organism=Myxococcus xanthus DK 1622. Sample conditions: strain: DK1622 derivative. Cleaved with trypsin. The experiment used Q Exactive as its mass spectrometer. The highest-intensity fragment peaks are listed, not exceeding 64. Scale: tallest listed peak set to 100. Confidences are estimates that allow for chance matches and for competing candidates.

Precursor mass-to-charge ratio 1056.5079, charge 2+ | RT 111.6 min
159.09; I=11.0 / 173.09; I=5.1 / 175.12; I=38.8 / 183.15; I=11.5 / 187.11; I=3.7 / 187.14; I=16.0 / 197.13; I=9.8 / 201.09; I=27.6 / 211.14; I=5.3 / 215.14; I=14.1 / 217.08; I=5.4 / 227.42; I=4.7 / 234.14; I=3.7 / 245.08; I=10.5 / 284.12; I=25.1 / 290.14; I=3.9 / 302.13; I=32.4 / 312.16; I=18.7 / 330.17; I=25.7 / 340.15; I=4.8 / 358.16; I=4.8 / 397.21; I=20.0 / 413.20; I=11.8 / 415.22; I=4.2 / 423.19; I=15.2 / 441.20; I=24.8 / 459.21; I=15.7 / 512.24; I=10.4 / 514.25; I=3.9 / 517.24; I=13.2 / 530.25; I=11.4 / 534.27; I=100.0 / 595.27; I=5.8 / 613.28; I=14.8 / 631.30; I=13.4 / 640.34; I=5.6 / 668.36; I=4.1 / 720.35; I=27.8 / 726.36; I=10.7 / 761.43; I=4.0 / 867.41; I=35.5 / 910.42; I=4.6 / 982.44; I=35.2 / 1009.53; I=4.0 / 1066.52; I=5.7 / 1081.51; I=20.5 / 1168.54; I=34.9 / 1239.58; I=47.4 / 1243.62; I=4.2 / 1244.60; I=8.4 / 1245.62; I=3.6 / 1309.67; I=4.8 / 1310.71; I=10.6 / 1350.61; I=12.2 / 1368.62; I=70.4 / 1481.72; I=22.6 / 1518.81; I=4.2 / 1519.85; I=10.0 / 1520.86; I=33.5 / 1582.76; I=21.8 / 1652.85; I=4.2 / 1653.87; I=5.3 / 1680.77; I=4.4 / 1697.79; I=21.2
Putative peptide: AETLDTIEASVDFWPFDR
Confidence: 0.90
Modified residues: none | Elemental formula: C96H138N22O32 | Error: +7.8 ppm | Share of listed intensity explained: 78% | Organism: Myxococcus xanthus | Observed mass: 2111.001 Da
Labelled peaks: y1 +R (175.12) | y2 +D (290.14) | y4 +PF (534.27) | y5 +W (720.35) | y6 +F (867.41) | y7 +D (982.44) | y8 +V (1081.51) | y9 +S (1168.54) | y10 +A (1239.58) | y11 +E (1368.62) | y12 +I (1481.72) | y13 +T (1582.76) | y14 +D (1697.79) | b2 +AE (201.09) | b3 +T (302.13) | b4 +L (415.22) | b5 +D (530.25) | b6 +T (631.30) | y4-NH3 (517.24) | y11-H2O (1350.61) | y14-NH3 (1680.77) | b3-H2O (284.12) | b4-H2O (397.21) | b5-H2O (512.24) | b6-H2O (613.28) | b7-H2O (726.36) | a2 (173.09) | SV internal (187.11) | TL-CO internal (187.14) | TL-H2O internal (197.13) | TL internal (215.14) | DT internal (217.08) | TLD-H2O internal (312.16) | TLD internal (330.17) | ETLD internal (459.21) | imm. W (159.09)